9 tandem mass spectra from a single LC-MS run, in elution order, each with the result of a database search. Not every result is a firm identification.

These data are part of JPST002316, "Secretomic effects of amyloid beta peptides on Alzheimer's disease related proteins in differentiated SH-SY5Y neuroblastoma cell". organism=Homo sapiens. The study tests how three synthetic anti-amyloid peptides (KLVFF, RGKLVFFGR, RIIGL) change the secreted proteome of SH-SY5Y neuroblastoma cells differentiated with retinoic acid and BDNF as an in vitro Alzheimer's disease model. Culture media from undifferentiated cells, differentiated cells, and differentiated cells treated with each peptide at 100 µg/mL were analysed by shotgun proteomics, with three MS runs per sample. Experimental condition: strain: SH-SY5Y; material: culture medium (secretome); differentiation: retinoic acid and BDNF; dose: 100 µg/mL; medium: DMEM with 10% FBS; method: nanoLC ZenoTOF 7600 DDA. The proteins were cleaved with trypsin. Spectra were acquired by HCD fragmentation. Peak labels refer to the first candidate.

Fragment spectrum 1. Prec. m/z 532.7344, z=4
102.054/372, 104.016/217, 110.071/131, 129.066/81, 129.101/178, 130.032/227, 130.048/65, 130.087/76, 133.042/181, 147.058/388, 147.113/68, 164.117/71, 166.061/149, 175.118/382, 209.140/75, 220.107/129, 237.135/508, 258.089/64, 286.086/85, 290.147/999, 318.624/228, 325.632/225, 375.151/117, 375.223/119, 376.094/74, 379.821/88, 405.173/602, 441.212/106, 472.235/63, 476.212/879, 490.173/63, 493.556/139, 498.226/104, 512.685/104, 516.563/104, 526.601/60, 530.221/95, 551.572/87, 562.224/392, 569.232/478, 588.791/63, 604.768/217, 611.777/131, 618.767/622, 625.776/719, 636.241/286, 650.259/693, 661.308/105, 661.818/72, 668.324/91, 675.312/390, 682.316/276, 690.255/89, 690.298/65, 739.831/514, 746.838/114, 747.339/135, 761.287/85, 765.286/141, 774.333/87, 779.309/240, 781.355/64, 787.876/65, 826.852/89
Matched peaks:
m/z 290.147: y2
m/z 476.212: y4
m/z 625.776: b10^2
m/z 405.173: y3
m/z 237.135: b2
m/z 569.232: b9^2
m/z 175.118: y1
m/z 102.054: E immonium
m/z 636.241: y5
m/z 682.316: b11^2
m/z 318.624: y5^2
m/z 133.042: C(cam) immonium
m/z 765.286: y6
m/z 747.339: b12^2 13C
m/z 110.071: H immonium
m/z 746.838: b12^2
m/z 498.226: b12^3
m/z 668.324: b5
m/z 826.852: b13^2
m/z 379.821: b9^3
m/z 551.572: b13^3
m/z 209.140: a2
Assignment: VHKE[Methyl]C[Carbamidomethyl]C[Carbamidomethyl]HGDLLEC[Carbamidomethyl]ADDR [30%]; else VHKEC[Carbamidomethyl]C[Carbamidomethyl]HGDLLE[Methyl]C[Carbamidomethyl]ADDR [25%]; else VHKEC[Carbamidomethyl]C[Carbamidomethyl]HGD[Methyl]LLEC[Carbamidomethyl]ADDR [20%]; else VHK[Methyl]EC[Carbamidomethyl]C[Carbamidomethyl]HGDLLEC[Carbamidomethyl]ADDR [15%]
Organism: Bos taurus

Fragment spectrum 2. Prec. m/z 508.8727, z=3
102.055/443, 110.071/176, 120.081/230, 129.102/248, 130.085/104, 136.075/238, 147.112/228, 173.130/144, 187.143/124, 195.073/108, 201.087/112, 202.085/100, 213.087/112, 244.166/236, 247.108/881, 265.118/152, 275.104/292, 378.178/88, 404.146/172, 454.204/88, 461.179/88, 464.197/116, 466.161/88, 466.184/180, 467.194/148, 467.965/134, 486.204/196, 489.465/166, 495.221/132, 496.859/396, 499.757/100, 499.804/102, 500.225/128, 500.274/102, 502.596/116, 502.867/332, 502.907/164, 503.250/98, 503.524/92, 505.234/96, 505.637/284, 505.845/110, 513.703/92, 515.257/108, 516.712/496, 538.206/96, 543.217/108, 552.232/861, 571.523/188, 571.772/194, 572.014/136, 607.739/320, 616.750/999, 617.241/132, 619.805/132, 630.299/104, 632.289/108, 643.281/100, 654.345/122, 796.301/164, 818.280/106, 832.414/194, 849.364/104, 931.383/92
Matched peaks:
m/z 616.750: y10^2
m/z 552.232: y9^2
m/z 516.712: y8^2
m/z 102.055: a1
m/z 502.867: precursor-H2O^3
m/z 607.739: y10-H2O^2
m/z 275.104: b2-H2O
m/z 129.102: y1-H2O
m/z 136.075: Y immonium
m/z 147.112: y1
m/z 466.184: y7^2
m/z 404.146: b3-H2O
m/z 265.118: a2
m/z 201.087: int. EA
m/z 543.217: y9-H2O^2
m/z 818.280: y6
m/z 130.085: y1-NH3
m/z 538.206: y4
m/z 378.178: y3
Assignment: EYEATLEEC[Carbamidomethyl]C[Carbamidomethyl]AK and a sodium ion in place of a proton (+21.982 Da), position not fixed by the fragments [90%]
Organism: Bos taurus

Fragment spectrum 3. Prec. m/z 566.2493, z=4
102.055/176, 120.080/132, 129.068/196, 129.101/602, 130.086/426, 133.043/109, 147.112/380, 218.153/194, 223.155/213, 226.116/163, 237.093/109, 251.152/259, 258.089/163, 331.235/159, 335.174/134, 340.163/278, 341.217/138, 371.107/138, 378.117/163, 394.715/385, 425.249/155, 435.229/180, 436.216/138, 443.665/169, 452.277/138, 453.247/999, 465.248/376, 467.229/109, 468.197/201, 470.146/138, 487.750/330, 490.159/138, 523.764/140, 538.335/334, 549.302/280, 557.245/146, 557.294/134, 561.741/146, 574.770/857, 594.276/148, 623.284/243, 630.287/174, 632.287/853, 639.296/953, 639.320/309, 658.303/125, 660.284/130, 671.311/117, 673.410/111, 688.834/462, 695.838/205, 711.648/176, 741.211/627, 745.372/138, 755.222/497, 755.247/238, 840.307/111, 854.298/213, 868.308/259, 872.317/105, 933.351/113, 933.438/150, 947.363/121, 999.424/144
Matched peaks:
m/z 639.296: y11^2
m/z 574.770: y10^2
m/z 741.211: b6-H2O
m/z 129.101: y1-H2O
m/z 130.086: y1-NH3
m/z 394.715: y7^2
m/z 147.112: y1
m/z 487.750: y9^2
m/z 854.298: b7-H2O
m/z 695.838: y12^2
m/z 218.153: y2
m/z 102.055: a1
m/z 711.648: y18^3
m/z 630.287: y11-H2O^2
m/z 331.235: y3
m/z 561.741: precursor-H2O^4
m/z 371.107: b6-H2O^2
m/z 470.146: int. C[Carbamidomethyl]HGD
m/z 490.159: int. EC[Propionamide]AD
m/z 658.303: y17^3
m/z 673.410: y6
m/z 133.043: C(cam) immonium
m/z 872.317: b7
Assignment: EC[Carbamidomethyl]C[Carbamidomethyl]HGDLLEC[Propionamide]ADDRADLAK [70%]

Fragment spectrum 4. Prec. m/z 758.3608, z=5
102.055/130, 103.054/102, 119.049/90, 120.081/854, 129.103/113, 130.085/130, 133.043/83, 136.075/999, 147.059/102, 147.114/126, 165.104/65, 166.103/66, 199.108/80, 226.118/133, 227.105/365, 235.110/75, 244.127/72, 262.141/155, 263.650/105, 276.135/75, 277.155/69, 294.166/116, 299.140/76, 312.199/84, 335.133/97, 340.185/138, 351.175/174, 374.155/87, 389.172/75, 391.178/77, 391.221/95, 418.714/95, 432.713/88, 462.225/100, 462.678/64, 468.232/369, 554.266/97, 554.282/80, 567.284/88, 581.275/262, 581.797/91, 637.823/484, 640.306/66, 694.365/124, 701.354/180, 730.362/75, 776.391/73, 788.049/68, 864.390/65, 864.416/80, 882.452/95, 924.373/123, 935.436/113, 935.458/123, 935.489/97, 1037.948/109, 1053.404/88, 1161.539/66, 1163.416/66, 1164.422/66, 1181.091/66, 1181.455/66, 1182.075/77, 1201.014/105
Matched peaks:
m/z 136.075: Y immonium
m/z 120.081: F immonium
m/z 637.823: b10^2
m/z 468.232: b7^2
m/z 227.105: int. PE
m/z 581.275: b9^2
m/z 701.354: b5
m/z 351.175: b5^2
m/z 262.141: y2
m/z 340.185: int. PEL
m/z 102.055: E immonium
m/z 130.085: y1-NH3
m/z 147.114: y1
m/z 694.365: b11^2
m/z 935.458: b7
m/z 294.166: b2
m/z 129.103: y1-H2O
m/z 1037.948: y17^2
m/z 1201.014: y19^2
m/z 462.225: y4
m/z 391.221: b3
m/z 432.713: b6^2
m/z 1053.404: y8
m/z 374.155: y3-NH3
m/z 133.043: C(cam) immonium
m/z 199.108: int. PE-CO
m/z 554.282: b4
m/z 864.416: b6
m/z 391.178: y3
m/z 235.110: int. YA
m/z 276.135: int. FQ
m/z 244.127: y2-H2O
m/z 277.155: int. LY
m/z 1161.539: b9
m/z 1164.422: y9-NH3
m/z 1181.091: b19^2
m/z 1181.455: y9
m/z 462.678: y7^2
Assignment: RHPYFYAPELLYYANKYNGVFQEC[Propionamide]C[Carbamidomethyl]QAEDK [70%]

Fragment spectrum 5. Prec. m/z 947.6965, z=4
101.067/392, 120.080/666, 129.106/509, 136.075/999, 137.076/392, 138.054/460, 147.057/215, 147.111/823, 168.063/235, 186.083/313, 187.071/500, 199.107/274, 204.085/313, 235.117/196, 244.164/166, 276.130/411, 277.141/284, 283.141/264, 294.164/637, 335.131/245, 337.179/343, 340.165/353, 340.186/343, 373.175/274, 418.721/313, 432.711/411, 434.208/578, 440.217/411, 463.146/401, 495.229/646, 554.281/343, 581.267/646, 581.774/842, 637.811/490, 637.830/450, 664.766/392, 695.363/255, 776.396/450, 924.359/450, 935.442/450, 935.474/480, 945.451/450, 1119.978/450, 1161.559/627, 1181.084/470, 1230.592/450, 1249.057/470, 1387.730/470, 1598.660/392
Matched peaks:
m/z 136.075: Y immonium
m/z 581.774: b9^2 13C
m/z 147.111: y1
m/z 120.080: F immonium
m/z 581.267: b9^2
m/z 294.164: b2
m/z 1161.559: b9
m/z 637.811: b10^2
m/z 1181.084: b19^2
m/z 1249.057: y20-NH3^2
m/z 1387.730: b11
m/z 924.359: y7
m/z 935.442: b7
m/z 1230.592: b20^2
m/z 432.711: b6^2
m/z 440.217: int. LYY
m/z 664.766: y10^2
m/z 1598.660: y13
m/z 340.186: int. PEL
m/z 554.281: b4
m/z 277.141: b2-NH3
m/z 335.131: int. YNG
m/z 235.117: int. HP
Assignment: RHPYFYAPELLYYANKYNGVFQEC[Carbamidomethyl]C[Carbamidomethyl]QAE[Methyl]DK [20%]; else RHPYFYAPELLYYANKYNGVFQEC[Carbamidomethyl]C[Carbamidomethyl]QAED[Methyl]K [15%]

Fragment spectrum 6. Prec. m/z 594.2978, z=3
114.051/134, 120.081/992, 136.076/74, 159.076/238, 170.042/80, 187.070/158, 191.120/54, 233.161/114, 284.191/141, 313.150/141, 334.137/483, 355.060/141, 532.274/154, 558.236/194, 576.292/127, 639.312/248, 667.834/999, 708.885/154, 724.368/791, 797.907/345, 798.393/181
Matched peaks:
m/z 667.834: y10^2
m/z 120.081: F immonium
m/z 724.368: y11^2
m/z 334.137: b3
m/z 797.907: y12^2
m/z 639.312: y9^2
m/z 159.076: a2
m/z 187.070: b2
m/z 136.076: Y immonium
Assignment: DAFLGSFLYE[Carbamidomethyl]YSRR [35%]

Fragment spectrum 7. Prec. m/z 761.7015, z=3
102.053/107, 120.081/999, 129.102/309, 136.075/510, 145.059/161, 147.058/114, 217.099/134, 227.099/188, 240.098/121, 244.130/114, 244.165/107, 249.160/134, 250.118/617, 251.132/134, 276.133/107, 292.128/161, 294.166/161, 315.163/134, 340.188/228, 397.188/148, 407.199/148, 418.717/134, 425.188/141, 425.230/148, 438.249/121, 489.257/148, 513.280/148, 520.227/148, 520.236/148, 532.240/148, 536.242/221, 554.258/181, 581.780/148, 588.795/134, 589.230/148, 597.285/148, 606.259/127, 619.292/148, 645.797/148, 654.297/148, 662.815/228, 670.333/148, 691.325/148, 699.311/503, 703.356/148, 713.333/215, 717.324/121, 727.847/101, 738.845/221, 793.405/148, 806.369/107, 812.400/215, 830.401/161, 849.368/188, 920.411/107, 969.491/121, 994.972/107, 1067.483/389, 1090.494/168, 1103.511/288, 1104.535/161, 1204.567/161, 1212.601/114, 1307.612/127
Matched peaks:
m/z 120.081: F immonium
m/z 250.118: a2
m/z 136.075: Y immonium
m/z 699.311: y5
m/z 1067.483: b9
m/z 1103.511: y9
m/z 662.815: b12^2
m/z 536.242: y4
m/z 812.400: y6
m/z 849.368: b7
m/z 145.059: int. GS
m/z 292.128: int. YQ
m/z 830.401: y14-H2O^2
m/z 407.199: y3
m/z 581.780: b10-H2O^2
m/z 589.230: b5-NH3
m/z 619.292: b11^2
m/z 654.297: b12-NH3^2
m/z 425.188: b7^2
m/z 315.163: int. AKD
m/z 606.259: b5
m/z 1307.612: b12-NH3
m/z 717.324: b6-NH3
m/z 244.130: int. KD
m/z 920.411: b8
m/z 994.972: y17-NH3^2
m/z 727.847: b13-NH3^2
Assignment: NYQEAKDAFLGSFLYEYS[Dehydrated]R [75%]; else NYQEAKDAFLGSFLYE[Dehydrated]YSR [5%]

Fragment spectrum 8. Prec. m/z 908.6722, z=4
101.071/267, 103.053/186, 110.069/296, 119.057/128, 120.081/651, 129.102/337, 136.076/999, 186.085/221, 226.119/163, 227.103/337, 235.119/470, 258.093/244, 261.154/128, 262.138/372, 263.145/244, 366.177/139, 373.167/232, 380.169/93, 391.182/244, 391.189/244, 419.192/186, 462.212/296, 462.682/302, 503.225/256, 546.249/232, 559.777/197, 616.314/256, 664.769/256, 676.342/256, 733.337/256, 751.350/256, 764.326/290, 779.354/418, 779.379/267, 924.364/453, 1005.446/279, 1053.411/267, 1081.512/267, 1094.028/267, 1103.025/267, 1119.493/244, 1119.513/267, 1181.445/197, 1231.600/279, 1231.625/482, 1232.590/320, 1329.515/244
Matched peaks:
m/z 136.076: Y immonium
m/z 120.081: F immonium
m/z 1231.625: b10
m/z 235.119: b2
m/z 924.364: y7
m/z 779.354: b6
m/z 262.138: y2
m/z 129.102: y1-H2O
m/z 227.103: int. PE
m/z 462.682: y7^2
m/z 110.069: H immonium
m/z 462.212: y4
m/z 764.326: y6
m/z 1005.446: b8
m/z 101.071: Q immonium
m/z 779.379: b12^2
m/z 1053.411: y8
m/z 1094.028: b18-H2O^2
m/z 1103.025: b18^2
m/z 503.225: b8^2
m/z 616.314: b10^2
m/z 664.769: y10^2
m/z 391.182: y3
m/z 1119.493: y18^2
m/z 373.167: y3-H2O
m/z 559.777: b9^2
m/z 1181.445: y9
m/z 380.169: b3-H2O
Assignment: HPYFYAPELLYYANKYNGVFQEC[Carbamidomethyl]C[Propionamide]QAEDK [70%]

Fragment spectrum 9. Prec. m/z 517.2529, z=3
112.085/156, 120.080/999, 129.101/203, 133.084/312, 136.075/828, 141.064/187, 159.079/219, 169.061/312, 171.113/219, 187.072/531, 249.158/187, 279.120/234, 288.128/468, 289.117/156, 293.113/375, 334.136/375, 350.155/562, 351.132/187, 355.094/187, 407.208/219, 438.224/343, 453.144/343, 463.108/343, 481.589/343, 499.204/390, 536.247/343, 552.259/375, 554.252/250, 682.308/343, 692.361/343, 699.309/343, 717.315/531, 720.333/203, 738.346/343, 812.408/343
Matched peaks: none
Assignment: unknown